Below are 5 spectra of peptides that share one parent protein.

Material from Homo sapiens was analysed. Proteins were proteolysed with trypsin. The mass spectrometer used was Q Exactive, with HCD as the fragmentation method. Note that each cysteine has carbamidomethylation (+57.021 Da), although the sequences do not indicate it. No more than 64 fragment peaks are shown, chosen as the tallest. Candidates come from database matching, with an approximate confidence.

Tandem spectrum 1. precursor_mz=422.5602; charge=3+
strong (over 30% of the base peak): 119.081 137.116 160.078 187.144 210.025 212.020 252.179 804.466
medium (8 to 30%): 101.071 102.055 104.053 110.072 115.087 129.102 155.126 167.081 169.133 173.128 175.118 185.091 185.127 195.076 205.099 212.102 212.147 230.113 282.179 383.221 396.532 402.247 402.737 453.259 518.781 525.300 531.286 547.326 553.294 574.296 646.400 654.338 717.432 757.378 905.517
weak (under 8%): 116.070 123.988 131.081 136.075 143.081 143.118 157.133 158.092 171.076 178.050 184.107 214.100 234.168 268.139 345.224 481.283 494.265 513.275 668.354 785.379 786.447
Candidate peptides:
* TQMTSAVR(+10.01)EPK(+8.01), very high
Peak labels: 252.179: y2+ | 804.466: y7+ | 137.116: y1-H2O+ | 101.071: immonium Q | 104.053: immonium M | 905.517: y8+ | 230.113: b2+ | 155.126: y1+ | 453.259: y8++ | 717.432: y6+ | 102.055: immonium E | 518.781: y9++ | 646.400: y5+ | 402.737: y7++ | 212.102: b2-H2O+ | 547.326: y4+ | 574.296: y10-NH3++ | 234.168: y2-H2O+

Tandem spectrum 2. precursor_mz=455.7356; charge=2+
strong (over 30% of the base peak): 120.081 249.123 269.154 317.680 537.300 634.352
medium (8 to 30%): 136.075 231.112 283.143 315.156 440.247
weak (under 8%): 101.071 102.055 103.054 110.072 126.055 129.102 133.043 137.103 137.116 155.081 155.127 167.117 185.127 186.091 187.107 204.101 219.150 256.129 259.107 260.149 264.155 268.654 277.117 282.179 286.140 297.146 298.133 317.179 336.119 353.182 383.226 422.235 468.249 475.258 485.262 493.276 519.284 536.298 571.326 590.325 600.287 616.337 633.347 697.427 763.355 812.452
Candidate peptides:
* EFPPGTPR(+10.01), very high
Peak labels: 537.300: y5+ | 120.081: immonium F | 317.680: y6++ | 269.154: y5++ | 249.123: a2+ | 634.352: y6+ | 440.247: y4+ | 519.284: y5-H2O+ | 616.337: y6-H2O+ | 282.179: y2+ | 185.127: y1+ | 260.149: y5-H2O++ | 277.117: b2+ | 102.055: a1+ | 259.107: b2-H2O+ | 422.235: y4-H2O+ | 155.081: int. PG | 353.182: int. PPGT | 383.226: y3+ | 256.129: int. PGT | 167.117: y1-H2O+

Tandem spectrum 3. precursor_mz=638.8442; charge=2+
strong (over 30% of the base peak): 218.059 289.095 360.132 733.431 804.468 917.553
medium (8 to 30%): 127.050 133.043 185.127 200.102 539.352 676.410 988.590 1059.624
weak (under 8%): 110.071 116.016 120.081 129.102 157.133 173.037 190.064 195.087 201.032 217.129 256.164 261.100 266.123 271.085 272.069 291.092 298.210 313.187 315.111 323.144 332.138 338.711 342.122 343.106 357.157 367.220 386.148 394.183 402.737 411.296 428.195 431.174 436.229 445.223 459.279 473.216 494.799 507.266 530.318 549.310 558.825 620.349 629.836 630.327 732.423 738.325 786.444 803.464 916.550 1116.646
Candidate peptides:
* CGAALAGHQLIR(+10.01), very high
Peak labels: 289.095: b3+ | 804.468: y7+ | 733.431: y6+ | 218.059: b2+ | 917.553: y8+ | 360.132: b4+ | 988.590: y9+ | 185.127: y1+ | 133.043: a1+ | 676.410: y5+ | 1059.624: y10+ | 539.352: y4+ | 200.102: int. GAA | 445.223: a5+ | 298.210: y2+ | 1116.646: y11+ | 190.064: a2+ | 411.296: y3+ | 261.100: a3+ | 402.737: y7++ | 332.138: a4+ | 110.071: immonium H | 630.327: precursor-NH3++ | 459.279: y8++ | 494.799: y9++ | 313.187: int. GAAL | 473.216: b5+ | 367.220: y6++ | 266.123: int. HQ | 323.144: int. GHQ | 394.183: int. AGHQ | 195.087: int. GH | 558.825: y11++ | 530.318: y10++ | 436.229: int. GHQL | 342.122: b4-H2O+ | 271.085: b3-H2O+ | 256.164: int. AAL | 629.836: precursor-H2O++ | 738.325: b8+

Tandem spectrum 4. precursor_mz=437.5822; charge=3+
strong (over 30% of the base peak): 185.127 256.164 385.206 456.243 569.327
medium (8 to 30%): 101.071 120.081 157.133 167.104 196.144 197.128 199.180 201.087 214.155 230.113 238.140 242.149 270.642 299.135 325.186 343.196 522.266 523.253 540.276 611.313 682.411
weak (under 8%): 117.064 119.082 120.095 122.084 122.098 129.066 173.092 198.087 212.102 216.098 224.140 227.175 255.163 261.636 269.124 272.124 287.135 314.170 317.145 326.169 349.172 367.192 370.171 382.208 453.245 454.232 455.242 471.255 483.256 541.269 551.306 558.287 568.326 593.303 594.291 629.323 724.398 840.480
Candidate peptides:
* QITQSALLAEAR(+10.01), very high
Peak labels: 456.243: y4+ | 256.164: y2+ | 569.327: y5+ | 185.127: y1+ | 385.206: y3+ | 682.411: y6+ | 540.276: b5-H2O+ | 230.113: int. TQ | 214.155: a2+ | 611.313: b6-H2O+ | 201.087: int. AE | 199.180: int. LL-CO | 242.149: b2+ | 325.186: b3-H2O+ | 299.135: int. TQS-H2O | 101.071: a1+ | 343.196: b3+ | 326.169: b3-NH3+ | 629.323: b6+ | 173.092: int. AE-CO | 453.245: b4-H2O+ | 269.124: int. QSA-H2O | 224.140: b2-H2O+ | 558.287: b5+ | 198.087: int. QS-H2O | 367.192: y3-H2O+ | 212.102: int. TQ-H2O | 724.398: b7-H2O+ | 317.145: int. TQS | 471.255: b4+ | 227.175: int. LL | 454.232: b4-NH3+ | 272.124: int. AEA | 287.135: int. QSA | 840.480: y8+ | 314.170: int. LAE | 216.098: int. QS

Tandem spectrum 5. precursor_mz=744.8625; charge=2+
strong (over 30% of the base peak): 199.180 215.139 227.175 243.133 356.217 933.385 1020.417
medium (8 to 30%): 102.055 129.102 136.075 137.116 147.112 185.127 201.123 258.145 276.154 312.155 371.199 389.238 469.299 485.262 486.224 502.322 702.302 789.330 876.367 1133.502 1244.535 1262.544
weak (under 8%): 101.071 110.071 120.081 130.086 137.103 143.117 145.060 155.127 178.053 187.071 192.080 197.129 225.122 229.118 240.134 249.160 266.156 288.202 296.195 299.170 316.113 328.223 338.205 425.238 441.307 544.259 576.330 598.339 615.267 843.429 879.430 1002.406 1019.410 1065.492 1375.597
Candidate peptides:
* ILELSGSSSEDSEK(+8.01), very high
Peak labels: 199.180: a2+ | 243.133: int. LE | 356.217: b3+ | 227.175: b2+ | 1020.417: y10+ | 215.139: int. LE-CO | 933.385: y9+ | 1133.502: y11+ | 1262.544: y12+ | 137.116: y1-H2O+ | 258.145: int. LSG | 371.199: y3+ | 789.330: y7+ | 486.224: y4+ | 876.367: y8+ | 469.299: b4+ | 702.302: y6+ | 201.123: int. LS | 102.055: immonium E | 1244.535: y12-H2O+ | 155.127: y1+ | 1002.406: y10-H2O+ | 441.307: a4+ | 328.223: a3+ | 240.134: int. LSG-H2O | 225.122: int. LE-H2O | 615.267: y5+ | 338.205: b3-H2O+ | 145.060: int. SG | 266.156: y2-H2O+

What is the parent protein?
DNA-dependent protein kinase catalytic subunit (PRKDC, P78527).